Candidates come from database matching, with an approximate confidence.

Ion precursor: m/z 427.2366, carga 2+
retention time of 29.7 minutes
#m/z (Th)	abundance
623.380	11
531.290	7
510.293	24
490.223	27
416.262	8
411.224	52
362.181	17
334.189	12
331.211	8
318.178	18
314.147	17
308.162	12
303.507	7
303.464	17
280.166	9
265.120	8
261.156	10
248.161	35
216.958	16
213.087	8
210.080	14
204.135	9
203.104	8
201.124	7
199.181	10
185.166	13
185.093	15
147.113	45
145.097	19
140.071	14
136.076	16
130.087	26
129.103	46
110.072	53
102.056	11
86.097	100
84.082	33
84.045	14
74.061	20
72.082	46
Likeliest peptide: ETLVYTK - 0.99
Calculated mass: 852.4593 Da
Backbone bonds with an ion: 5 of 6
Stretches of unproven order: E1-T2
Peak identities:
m/z 72.082: imm(V)
m/z 74.061: imm(T)
m/z 84.045: imm(E-H2O)
m/z 84.082: imm(K-NH3)
m/z 86.097: imm(L/I)
m/z 102.056: a1
m/z 129.103: y1-H2O
m/z 130.087: y1-NH3
m/z 136.076: imm(Y)
m/z 147.113: y1
m/z 203.104: a2
m/z 213.087: b2-H2O
m/z 248.161: y2
m/z 265.120: internal-YT
m/z 411.224: y3
m/z 510.293: y4
m/z 623.380: y5

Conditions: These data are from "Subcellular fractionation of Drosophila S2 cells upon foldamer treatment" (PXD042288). Sample source (organism): Drosophila melanogaster. The sample: material: cultured cells; medium: Schneider's Drosophila medium; time: 48 h. Cleaved with trypsin. How were the spectra acquired? On Q Exactive HF, using HCD.